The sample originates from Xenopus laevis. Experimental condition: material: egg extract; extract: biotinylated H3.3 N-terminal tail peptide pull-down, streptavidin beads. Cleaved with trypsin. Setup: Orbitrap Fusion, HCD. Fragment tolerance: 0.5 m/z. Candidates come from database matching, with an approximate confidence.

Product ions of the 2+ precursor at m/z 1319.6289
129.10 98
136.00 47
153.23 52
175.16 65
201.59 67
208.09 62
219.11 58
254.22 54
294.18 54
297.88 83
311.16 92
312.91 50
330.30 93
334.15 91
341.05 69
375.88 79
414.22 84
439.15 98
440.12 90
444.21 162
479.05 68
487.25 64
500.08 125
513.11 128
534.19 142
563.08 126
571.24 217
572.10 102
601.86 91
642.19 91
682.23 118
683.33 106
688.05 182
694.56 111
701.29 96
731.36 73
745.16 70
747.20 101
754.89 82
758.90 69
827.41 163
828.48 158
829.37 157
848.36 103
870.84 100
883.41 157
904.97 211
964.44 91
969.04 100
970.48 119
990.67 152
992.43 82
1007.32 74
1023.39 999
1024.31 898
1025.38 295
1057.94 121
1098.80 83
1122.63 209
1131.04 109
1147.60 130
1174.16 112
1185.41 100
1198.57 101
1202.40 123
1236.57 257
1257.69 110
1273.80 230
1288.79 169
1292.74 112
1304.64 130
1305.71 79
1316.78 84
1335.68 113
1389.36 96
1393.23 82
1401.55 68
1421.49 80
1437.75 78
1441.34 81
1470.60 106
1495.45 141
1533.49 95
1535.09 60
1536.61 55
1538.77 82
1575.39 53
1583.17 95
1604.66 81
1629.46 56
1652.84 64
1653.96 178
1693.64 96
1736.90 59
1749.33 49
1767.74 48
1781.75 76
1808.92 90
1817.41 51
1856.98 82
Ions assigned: 294.18: y2, 571.24: y5, 827.41: y8, 1023.39: y10, 1122.63: y11, 1236.57: y12, 1335.68: y13, 1652.84: y16, 883.41: y17^2, 334.15: b3, 1202.40: b10, 129.10: y1-H2O, 439.15: y3-H2O, 1185.41: b10-NH3, 682.23: a6 or y6-NH3, 572.10: y5 iso1
Peptide candidates:
  YGLM[+15.9949]DNYLDTTVNVPVGAQGGYFK 90%
Modified residues: oxidation on M4
Formula: C119H176N28O38S
Theoretical neutral mass: 2637.2421 Da
Precursor mass error: +0.4 ppm
Share of listed intensity explained: 25%
Backbone bonds with an ion: 11 of 23
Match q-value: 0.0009
Precursor neutral mass: 2637.243 Da